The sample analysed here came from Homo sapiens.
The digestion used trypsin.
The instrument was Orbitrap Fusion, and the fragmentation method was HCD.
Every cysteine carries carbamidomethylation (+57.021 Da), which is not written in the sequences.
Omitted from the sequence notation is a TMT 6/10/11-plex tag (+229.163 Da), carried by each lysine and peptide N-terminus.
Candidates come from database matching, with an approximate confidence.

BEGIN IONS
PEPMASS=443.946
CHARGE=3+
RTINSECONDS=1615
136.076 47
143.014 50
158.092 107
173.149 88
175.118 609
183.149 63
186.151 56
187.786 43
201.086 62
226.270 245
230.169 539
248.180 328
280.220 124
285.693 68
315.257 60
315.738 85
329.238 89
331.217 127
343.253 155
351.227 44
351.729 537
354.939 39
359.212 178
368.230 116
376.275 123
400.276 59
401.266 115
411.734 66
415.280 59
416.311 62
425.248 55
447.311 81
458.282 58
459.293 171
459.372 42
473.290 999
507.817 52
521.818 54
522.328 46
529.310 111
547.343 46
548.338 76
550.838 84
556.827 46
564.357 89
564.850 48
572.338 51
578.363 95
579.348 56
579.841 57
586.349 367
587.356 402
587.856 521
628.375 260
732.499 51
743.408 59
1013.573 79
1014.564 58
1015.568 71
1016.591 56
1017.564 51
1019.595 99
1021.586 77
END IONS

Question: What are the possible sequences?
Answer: KDVSGPLR (prob. 99%)

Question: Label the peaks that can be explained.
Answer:
  175.118 y1
  529.310 y5
  628.375 y6
  743.408 y7
  351.729 b2²⁺
  401.266 b3²⁺
  473.290 b5²⁺
  521.818 b6²⁺
  578.363 b7²⁺
  158.092 y1-NH3
  368.230 y3-NH3
  425.248 y4-NH3
  230.169 cleaved tag